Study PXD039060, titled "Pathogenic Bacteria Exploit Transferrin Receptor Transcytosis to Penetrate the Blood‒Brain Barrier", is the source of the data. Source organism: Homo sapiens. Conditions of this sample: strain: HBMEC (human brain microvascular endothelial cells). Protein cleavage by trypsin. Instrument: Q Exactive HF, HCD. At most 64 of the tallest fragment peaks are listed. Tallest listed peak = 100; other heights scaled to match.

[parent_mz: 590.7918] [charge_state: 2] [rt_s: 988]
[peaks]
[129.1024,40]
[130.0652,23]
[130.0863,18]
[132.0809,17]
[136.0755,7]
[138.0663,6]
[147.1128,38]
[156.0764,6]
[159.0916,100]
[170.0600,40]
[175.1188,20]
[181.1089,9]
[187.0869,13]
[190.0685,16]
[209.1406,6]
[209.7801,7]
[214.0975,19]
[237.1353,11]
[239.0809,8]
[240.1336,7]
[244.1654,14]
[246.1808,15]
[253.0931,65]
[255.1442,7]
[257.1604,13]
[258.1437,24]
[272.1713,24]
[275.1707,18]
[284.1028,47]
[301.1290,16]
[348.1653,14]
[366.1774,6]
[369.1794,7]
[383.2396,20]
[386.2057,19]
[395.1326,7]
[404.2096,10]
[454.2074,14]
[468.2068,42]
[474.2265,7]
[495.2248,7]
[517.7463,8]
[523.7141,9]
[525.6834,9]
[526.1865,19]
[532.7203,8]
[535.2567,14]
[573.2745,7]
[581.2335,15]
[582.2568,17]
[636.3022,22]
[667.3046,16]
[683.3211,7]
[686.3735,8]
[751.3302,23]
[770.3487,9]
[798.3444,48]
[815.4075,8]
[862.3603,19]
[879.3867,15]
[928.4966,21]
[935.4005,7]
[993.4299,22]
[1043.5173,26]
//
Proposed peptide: HDLETAMHVK [99%]
Molecular formula: C50H81N15O16S; Error: -1.4 ppm; Bond coverage: 8 of 9; Precursor neutral mass: 1179.569 Da; Order not shown by the fragments: T5-A6
Matched peaks: 129.1024: y1-H2O, 130.0863: y1-NH3, 147.1128: y1, 246.1808: y2, 253.0931: b2, 348.1653: b3-H2O, 366.1774: b3, 383.2396: y3, 468.2068: b8^2+, 495.2248: b4, 667.3046: b6, 770.3487: a7, 798.3444: b7, 815.4075: y7, 928.4966: y8, 935.4005: b8, 1043.5173: y9